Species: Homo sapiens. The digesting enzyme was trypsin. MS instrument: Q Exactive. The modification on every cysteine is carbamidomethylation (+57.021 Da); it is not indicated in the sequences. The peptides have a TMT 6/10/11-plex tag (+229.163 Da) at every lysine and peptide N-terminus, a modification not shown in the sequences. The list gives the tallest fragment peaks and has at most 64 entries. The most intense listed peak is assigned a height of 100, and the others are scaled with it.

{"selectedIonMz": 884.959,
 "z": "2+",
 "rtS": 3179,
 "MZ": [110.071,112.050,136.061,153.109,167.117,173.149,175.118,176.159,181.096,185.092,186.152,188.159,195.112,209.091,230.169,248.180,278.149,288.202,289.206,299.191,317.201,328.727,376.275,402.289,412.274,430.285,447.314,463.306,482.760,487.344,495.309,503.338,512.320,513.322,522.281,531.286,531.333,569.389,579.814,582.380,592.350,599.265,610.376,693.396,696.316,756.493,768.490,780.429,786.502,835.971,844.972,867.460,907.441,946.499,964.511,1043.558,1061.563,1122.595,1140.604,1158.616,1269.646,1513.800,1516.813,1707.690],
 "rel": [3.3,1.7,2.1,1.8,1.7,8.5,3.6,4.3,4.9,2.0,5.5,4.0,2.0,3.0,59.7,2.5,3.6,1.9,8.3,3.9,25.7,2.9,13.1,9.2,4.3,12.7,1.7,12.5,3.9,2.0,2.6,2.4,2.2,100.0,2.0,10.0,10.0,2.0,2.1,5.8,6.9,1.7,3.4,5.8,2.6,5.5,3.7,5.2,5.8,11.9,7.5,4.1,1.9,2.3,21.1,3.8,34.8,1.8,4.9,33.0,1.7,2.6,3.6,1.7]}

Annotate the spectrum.
376.275 = y1; 463.306 = y2; 592.350 = y3; 693.396 = y4; 780.429 = y5; 867.460 = y6; 964.511 = y7; 482.760 = y7 2+; 1061.563 = y8; 531.286 = y8 2+; 1158.616 = y9; 579.814 = y9 2+; 317.201 = b1; 430.285 = b2; 946.499 = y7-H2O; 1043.558 = y8-H2O; 522.281 = y8-H2O 2+; 1140.604 = y9-H2O; 412.274 = b2-H2O; 513.322 = b3-H3PO4; 610.376 = b4-H3PO4; 289.206 = a1; 402.289 = a2; 835.971 = p-H3PO4 2+; 167.117 = PP-CO internal; 185.092 = PS internal; 195.112 = PP internal; 599.265 = PPSSTE internal; 230.169 = intact tag

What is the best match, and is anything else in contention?
SLT[+79.9663]PPPSSTESK
Assignment confidence: very strong, 99%